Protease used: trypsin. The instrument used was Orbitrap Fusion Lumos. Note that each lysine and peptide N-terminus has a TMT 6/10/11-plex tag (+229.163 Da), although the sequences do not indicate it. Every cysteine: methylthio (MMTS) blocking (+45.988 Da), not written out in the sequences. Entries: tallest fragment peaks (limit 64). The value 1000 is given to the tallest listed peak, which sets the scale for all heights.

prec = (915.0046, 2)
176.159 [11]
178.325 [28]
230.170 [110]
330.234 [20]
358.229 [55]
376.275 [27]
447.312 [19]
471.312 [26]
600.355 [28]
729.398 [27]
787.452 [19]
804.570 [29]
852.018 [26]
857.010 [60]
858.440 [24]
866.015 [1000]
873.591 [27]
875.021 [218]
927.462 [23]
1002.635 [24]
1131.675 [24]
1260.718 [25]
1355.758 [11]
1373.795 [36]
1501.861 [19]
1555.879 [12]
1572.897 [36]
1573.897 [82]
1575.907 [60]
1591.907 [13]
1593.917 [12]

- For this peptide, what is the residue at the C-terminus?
  Residue: lysine (K).

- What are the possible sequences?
  - QLEEES[+79.9663]KAK: 99%

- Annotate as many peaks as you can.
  [(376.275, "y1"), (447.312, "y2"), (804.570, "y3"), (358.229, "b1"), (471.312, "b2"), (600.355, "b3"), (729.398, "b4"), (858.440, "b5"), (873.591, "y4-H3PO4"), (1002.635, "y5-H3PO4"), (1131.675, "y6-H3PO4"), (1260.718, "y7-H3PO4"), (1373.795, "y8-H3PO4"), (927.462, "b6-H3PO4"), (1355.758, "b8-H3PO4"), (330.234, "a1"), (866.015, "parent-H3PO4²⁺"), (230.170, "intact tag")]

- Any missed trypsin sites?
  Uncut after K7; total 1.

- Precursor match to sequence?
  Theory gives m/z 915.0049; the error is then -0.3 ppm.